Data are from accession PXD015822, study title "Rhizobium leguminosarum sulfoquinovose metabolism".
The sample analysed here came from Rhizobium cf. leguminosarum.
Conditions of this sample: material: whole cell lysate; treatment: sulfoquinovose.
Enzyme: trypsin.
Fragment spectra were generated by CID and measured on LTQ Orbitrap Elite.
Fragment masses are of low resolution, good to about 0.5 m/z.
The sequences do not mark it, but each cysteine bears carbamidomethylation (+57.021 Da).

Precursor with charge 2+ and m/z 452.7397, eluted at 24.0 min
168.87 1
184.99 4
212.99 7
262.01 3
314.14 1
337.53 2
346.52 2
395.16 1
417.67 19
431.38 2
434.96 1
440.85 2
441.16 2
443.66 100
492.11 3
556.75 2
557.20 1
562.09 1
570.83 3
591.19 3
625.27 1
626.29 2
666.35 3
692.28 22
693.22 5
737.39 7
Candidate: VLTVDDSR [98%]
PTMs: none
Intensity explained: 76%
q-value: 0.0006
Measured neutral mass: 903.465 Da
Residues the ladder does not order: V1-L2, S7-R8
Peak labels: 262.01 y2, 492.11 y4, 591.19 y5, 692.28 y6, 346.52 y6^2, 212.99 b2, 314.14 b3, 395.16 b4-18, 625.27 b6-18, 184.99 a2, 443.66 precursor-18^2, 693.22 y6 M+1